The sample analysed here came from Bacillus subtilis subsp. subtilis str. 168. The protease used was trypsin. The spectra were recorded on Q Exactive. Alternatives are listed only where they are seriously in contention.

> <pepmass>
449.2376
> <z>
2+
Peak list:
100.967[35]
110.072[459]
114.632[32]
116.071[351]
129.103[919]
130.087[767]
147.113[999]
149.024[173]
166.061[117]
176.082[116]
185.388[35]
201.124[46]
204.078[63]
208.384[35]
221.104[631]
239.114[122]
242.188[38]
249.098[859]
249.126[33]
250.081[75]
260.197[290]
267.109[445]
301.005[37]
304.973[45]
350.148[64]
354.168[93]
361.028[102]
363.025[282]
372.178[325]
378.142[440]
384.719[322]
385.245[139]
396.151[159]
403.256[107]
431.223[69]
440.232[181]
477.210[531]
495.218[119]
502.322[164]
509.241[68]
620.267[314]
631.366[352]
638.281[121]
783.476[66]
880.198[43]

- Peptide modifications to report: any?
  Yes, the following: methylation on E5.

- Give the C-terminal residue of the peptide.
  Lysine (K)

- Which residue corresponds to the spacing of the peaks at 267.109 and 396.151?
  They sit 129.042 apart, and that matches glutamate (E) (residue mass 129.043).

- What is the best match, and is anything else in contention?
  EHEVE[Methyl]IK
Match probability: 0.90

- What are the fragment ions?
  147.113 is y(1), 129.103 is y(1)-H2O, 249.098 is b(2)-H2O, 130.087 is y(1)-NH3, 477.210 is b(4)-H2O, 110.072 is imm H, 267.109 is b(2), 378.142 is b(3)-H2O, 631.366 is y(5), 372.178 is EVE[Methyl] internal, 384.719 is y(6)²⁺, 620.267 is b(5)-H2O, 260.197 is y(2), 440.232 is parent-H2O²⁺, 502.322 is y(4), 396.151 is b(3), 385.245 is y(3)-H2O, 239.114 is a(2), 638.281 is b(5), 495.218 is b(4), 403.256 is y(3), 354.168 is EVE[Methyl]-H2O internal, 242.188 is y(2)-H2O

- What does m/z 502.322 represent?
  m/z 502.322 represents y(4), namely the last 4 residues (VEIK), charge 1+.